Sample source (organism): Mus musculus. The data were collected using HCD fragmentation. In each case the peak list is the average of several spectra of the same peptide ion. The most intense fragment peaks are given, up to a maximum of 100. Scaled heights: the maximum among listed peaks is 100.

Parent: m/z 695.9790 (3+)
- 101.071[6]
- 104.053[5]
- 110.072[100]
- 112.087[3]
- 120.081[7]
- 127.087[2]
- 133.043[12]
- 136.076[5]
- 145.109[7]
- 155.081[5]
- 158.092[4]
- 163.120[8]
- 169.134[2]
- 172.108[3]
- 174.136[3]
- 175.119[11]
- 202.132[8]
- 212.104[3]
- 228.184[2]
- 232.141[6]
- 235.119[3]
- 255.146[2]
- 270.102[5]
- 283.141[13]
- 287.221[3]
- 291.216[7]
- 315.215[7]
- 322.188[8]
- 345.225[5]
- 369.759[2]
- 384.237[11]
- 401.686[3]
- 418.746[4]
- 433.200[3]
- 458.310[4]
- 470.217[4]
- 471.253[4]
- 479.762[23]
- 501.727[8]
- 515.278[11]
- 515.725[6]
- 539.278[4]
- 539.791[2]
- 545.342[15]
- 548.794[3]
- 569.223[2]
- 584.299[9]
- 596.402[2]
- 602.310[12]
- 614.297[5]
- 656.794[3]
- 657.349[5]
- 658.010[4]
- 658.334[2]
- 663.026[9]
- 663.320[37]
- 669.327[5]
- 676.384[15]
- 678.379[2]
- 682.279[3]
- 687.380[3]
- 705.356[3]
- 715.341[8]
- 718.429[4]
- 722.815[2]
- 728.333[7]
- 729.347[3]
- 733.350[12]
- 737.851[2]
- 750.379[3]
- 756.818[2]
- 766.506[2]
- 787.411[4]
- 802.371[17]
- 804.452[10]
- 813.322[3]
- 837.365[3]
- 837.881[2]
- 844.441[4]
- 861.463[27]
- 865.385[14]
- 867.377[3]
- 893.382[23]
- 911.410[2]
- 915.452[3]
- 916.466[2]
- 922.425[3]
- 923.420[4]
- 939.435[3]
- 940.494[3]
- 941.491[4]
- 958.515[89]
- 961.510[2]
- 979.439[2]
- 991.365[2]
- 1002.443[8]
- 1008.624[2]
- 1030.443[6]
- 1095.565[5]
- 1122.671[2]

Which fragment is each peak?
175.12 y1
232.14 y2
345.23 y3
458.31 y4
545.34 y5
676.38 y6
861.46 y8
958.52 y9
479.76 y9^2
1095.57 y10
202.13 b1
315.22 b2
991.37 b7
158.09 y1-NH3
787.41 y7-NH3
844.44 y8-NH3
941.49 y9-NH3
471.25 y9-NH3^2
728.33 y13-H2O^2
384.24 b3-H3PO4
515.28 b4-H3PO4
602.31 b5-H3PO4
682.28 b5-H2O
733.35 b6-H3PO4
813.32 b6-H2O
893.38 b7-H3PO4
1030.44 b8-H3PO4
515.73 b8-H3PO4^2
656.79 b11-H3PO4^2
174.14 a1
287.22 a2
663.32 p-H3PO4^3
127.09 internal PG-CO
155.08 internal PG
235.12 internal HP
283.14 internal PGQ
614.30 internal PGQMSL
101.07 Q immonium
104.05 M immonium
110.07 H immonium
112.09 R-NH3 immonium
133.04 C(cam) immonium
145.11 whole tag

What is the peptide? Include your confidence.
{"(itraq4)-GLS(ph)MSMC(cam)HPGQMSLLGR": "85%", "(itraq4)-GLSMS(ph)MC(cam)HPGQMSLLGR": "15%"}
Localization is not certain.

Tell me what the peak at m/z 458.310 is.
The signal at m/z 458.310 corresponds to y4, namely the last 4 residues (LLGR), charge 1+.

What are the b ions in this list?
b1, b2 and b7.